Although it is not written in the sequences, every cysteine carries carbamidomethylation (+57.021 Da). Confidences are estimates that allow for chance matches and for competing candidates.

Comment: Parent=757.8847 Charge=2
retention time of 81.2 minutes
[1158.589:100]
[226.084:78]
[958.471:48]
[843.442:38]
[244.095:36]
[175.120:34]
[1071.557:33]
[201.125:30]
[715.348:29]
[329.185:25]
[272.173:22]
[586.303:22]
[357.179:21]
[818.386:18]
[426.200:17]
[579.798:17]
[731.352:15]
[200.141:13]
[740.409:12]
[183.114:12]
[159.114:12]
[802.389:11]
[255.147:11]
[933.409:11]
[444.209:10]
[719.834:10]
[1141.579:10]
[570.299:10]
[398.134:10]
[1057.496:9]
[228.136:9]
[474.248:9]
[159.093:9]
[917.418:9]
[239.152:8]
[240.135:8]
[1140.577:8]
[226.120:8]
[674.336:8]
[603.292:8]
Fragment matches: y9 1158.589, b2-H2O 226.084, y7 958.471, y6 843.442, b2 244.095, y1 175.120, y8 1071.557, internal IS 201.125, y5 715.348, a3 329.185, y4 586.303, b3 357.179, b4-H2O 426.200, y9++ 579.798, internal NI-CO 200.141, internal IS-H2O 183.114, b4 444.209, y9-H2O 13C 1141.579, internal NI 228.136, y9-H2O 1140.577
Possible identities:
1. (+42.01)-SNISLDKETFYR	99%
PTMs: acetylation on the N-terminus | Chemical formula: C67H103N17O23 | Monoisotopic mass: 1513.7413 Da | Precursor error: +9.0 ppm | Share of listed intensity explained: 73% | Bonds covered: 8 of 11 | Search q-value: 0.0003 | Measured neutral mass: 1513.755 Da

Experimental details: The sample material stems from Bombyx mori. Conditions of this sample: material: whole animal; time: egg, freshly laid (white); stage: egg. enzyme=trypsin. Peptides were fragmented with HCD and the spectra were recorded on Orbitrap Exploris 480.